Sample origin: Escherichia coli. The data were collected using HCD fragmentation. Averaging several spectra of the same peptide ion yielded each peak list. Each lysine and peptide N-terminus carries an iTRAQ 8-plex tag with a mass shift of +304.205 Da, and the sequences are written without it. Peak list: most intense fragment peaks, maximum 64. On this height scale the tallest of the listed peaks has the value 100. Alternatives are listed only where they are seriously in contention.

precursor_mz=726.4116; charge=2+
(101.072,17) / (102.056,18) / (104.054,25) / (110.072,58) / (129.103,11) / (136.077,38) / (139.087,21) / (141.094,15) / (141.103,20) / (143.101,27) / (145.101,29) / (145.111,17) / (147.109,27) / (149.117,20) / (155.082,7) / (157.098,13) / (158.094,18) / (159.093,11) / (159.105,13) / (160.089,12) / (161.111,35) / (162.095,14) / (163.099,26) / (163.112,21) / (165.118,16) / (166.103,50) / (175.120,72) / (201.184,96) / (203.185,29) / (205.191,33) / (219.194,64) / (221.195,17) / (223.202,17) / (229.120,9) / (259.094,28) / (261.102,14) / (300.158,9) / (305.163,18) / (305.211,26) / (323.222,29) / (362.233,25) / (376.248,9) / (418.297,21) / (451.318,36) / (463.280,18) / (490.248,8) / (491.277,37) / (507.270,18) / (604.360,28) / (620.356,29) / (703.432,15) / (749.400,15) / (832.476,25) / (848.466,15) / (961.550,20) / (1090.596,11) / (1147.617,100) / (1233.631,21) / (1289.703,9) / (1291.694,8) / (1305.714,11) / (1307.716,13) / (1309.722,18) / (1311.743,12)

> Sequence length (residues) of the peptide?
Residue count: 11.

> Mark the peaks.
ion	m/z
y1 +R	175.120
y5	507.270
y6 +I	620.356
y7 +E	749.400
y8 +V	848.466
y9 +L	961.550
y10 +E	1090.596
b1 +G	362.233
b2 +E	491.277
b3 +L	604.360
b4 +V	703.432
b5 +E	832.476
y1-NH3	158.094
y2-NH3	305.163
y5-NH3	490.248
a2	463.280
internal EIG	300.158
immonium E	102.056
cleaved tag	305.211

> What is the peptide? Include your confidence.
{"GELVEIGGAFR": 0.99}